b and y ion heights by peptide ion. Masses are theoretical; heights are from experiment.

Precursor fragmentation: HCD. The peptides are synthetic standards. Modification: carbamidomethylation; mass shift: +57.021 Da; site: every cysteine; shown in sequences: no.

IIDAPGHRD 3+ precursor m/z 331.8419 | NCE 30
    214.106[50] [y3^2]
    227.175[20] [b2]
    242.617[30] [y4^2]
    290.146[50] [y2]
    291.143[999] [y5^2]
    326.662[80] [y6^2]
    384.175[20] [y7^2]
    427.205[110] [y3]
    484.226[539] [y4]
    581.279[629] [y5]
    652.316[200] [y6]
    767.343[190] [y7]

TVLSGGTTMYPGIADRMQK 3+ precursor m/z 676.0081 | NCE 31
    136.075[200] [imm Y]
    147.113[200] [y1]
    201.123[969] [b2]
    275.171[20] [y2]
    314.207[80] [b3]
    401.239[30] [b4]
    406.212[20] [y3]
    431.234[20] [y7^2]
    508.271[230] [y9^2]
    562.313[90] [y4]
    589.803[130] [y10^2]
    655.323[50] [y11^2]
    677.340[70] [y5]
    705.847[120] [y12^2]
    748.377[150] [y6]
    756.371[50] [y13^2]
    784.882[40] [y14^2]
    813.392[230] [y15^2]
    848.418[80] [b9]
    856.908[400] [y16^2]
    861.461[40] [y7]
    913.450[330] [y17^2]
    918.483[110] [y8]
    940.456[30] [b18^2]
    1015.535[999] [y9]
    1178.599[260] [y10]
    1309.639[80] [y11]
    1410.687[30] [y12]

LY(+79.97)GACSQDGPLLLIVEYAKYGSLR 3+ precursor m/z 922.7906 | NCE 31
    357.121[919] [b2]
    414.142[819] [b3]
    485.180[719] [b4]
    595.320[410] [y5]
    645.210[360] [b5]
    649.859[230] [y11^2]
    723.415[320] [y6]
    896.522[829] [y16^2]
    954.035[609] [y17^2]
    957.515[649] [y8]
    1061.581[739] [y19^2]
    1086.558[639] [y9]
    1141.596[340] [y20^2]
    1185.626[999] [y10]
    1205.625[649] [y22^2]
    1242.486[300] [b11]
    1298.710[939] [y11]
    1411.794[370] [y12]

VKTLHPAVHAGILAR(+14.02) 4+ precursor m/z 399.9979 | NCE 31
    189.135[260] [y1]
    228.171[60] [b2]
    243.674[30] [y4^2]
    260.172[200] [y2]
    290.184[30] [b5^2]
    328.531[60] [b9^3]
    340.210[90] [y10^3]
    371.217[50] [b11^3]
    373.256[609] [y3]
    376.232[589] [y7^2]
    385.896[170] [y11^3]
    423.763[50] [b8^2]
    425.767[130] [y8^2]
    457.274[60] [y13^3]
    461.285[120] [y9^2]
    486.340[190] [y4]
    492.293[110] [b9^2]
    499.972[100] [y14^3]
    509.811[829] [y10^2]
    527.811[10] [b10^2]
    543.361[999] [y5]
    556.322[40] [b11^2]
    578.341[140] [y11^2]
    579.361[100] [b5]
    614.398[929] [y6]
    685.407[50] [y13^2]
    747.451[130] [b7]
    751.457[350] [y7]
    846.520[60] [b8]
    850.526[80] [y8]
    921.563[80] [y9]
    1018.616[250] [y10]

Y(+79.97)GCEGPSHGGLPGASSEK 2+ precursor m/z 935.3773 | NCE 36
    147.113[190] [y1]
    276.155[50] [y2]
    363.187[220] [y3]
    450.219[190] [y4]
    461.089[200] [b3]
    520.262[110] [y11^2]
    521.257[40] [y5]
    578.278[150] [y6]
    612.304[40] [y13^2]
    640.815[130] [y14^2]
    675.331[999] [y7]
    845.436[80] [y9]
    902.458[330] [y10]
    968.297[100] [b8]
    1025.318[40] [b9]
    1039.517[140] [y11]
    1082.340[180] [b10]
    1195.424[320] [b11]
    1223.601[90] [y13]
    1280.623[50] [y14]
    1349.498[30] [b13]

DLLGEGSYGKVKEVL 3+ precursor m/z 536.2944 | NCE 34
    132.102[407] [y1]
    229.118[999] [b2]
    231.170[259] [y2]
    342.202[74] [b3]
    468.282[37] [y8^2]
    488.308[148] [y4]
    511.798[74] [y9^2]
    540.308[222] [y10^2]
    587.376[74] [y5]
    604.830[148] [y11^2]
    624.335[222] [b12^2]
    633.340[740] [y12^2]
    689.882[296] [y13^2]
    715.471[37] [y6]
    772.493[259] [y7]
    935.556[111] [y8]
    1022.588[37] [y9]
    1079.609[111] [y10]

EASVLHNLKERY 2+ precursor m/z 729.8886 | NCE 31
    182.081[20] [y1]
    201.087[120] [b2]
    288.119[290] [b3]
    338.182[190] [y2]
    387.187[140] [b4]
    411.727[20] [y6^2]
    467.225[140] [y3]
    480.257[519] [y7^2]
    500.271[50] [b5]
    536.799[370] [y8^2]
    586.333[130] [y9^2]
    595.320[230] [y4]
    629.849[380] [y10^2]
    637.330[130] [b6]
    639.352[290] [b11^2]
    665.367[190] [y11^2]
    708.404[230] [y5]
    751.373[70] [b7]
    822.447[729] [y6]
    864.457[50] [b8]
    959.506[999] [y7]
    992.552[10] [b9]
    1072.590[490] [y8]
    1121.595[20] [b10]
    1171.658[60] [y9]
    1258.690[80] [y10]

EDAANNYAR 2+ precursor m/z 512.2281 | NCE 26
    175.119[170] [y1]
    245.077[250] [b2]
    246.156[280] [y2]
    316.114[160] [b3]
    319.156[50] [y5^2]
    354.675[90] [y6^2]
    387.151[40] [b4]
    390.193[90] [y7^2]
    409.219[310] [y3]
    447.707[10] [y8^2]
    523.262[480] [y4]
    637.305[999] [y5]
    708.342[539] [y6]
    779.379[460] [y7]
    894.406[70] [y8]